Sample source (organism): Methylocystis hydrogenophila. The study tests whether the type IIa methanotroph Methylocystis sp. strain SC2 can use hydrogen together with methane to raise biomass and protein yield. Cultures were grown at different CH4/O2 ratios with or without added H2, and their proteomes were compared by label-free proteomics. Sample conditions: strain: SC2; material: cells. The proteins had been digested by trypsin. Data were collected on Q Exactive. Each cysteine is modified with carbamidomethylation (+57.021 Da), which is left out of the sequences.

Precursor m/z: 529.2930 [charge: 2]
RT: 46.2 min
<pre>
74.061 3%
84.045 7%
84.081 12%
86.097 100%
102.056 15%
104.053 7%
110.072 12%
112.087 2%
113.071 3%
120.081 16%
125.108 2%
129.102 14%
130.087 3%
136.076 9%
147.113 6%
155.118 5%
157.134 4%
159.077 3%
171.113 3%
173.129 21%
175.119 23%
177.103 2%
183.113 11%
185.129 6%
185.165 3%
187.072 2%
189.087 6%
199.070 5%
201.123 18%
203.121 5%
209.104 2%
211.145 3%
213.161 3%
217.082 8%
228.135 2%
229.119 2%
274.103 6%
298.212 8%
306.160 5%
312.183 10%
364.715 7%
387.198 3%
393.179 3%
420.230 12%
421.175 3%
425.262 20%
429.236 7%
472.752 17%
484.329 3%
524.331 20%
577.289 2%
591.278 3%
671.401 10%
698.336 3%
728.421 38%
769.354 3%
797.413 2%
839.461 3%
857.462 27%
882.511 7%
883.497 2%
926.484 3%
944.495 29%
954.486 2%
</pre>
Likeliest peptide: LSEGFVLHR, 99%
Mods: none
Formula: C48H76N14O13
Calculated monoisotopic mass: 1056.5716 Da
Precursor error: -0.2 ppm
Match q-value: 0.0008
Precursor neutral mass: 1056.571 Da
Residues the ladder does not order: L7-H8
Marked peaks: 84.045 immonium E-18, 86.097 immonium L/I, 102.056 immonium E, 110.072 immonium H, 112.087 immonium R-17, 120.081 immonium F, 159.077 internal EG-28, 173.129 a2, 175.119 y1, 183.113 b2-18, 185.165 internal VL-28, 187.072 internal EG, 189.087 internal SE-28, 199.070 internal SE-18, 201.123 b2, 213.161 internal VL, 217.082 internal SE, 274.103 internal SEG, 364.715 y6^2, 420.230 y7-18^2, 421.175 internal SEGF, 425.262 y3, 429.236 y7^2, 472.752 y8^2, 524.331 y4, 671.401 y5, 728.421 y6, 839.461 y7-18, 857.462 y7, 926.484 y8-18, 944.495 y8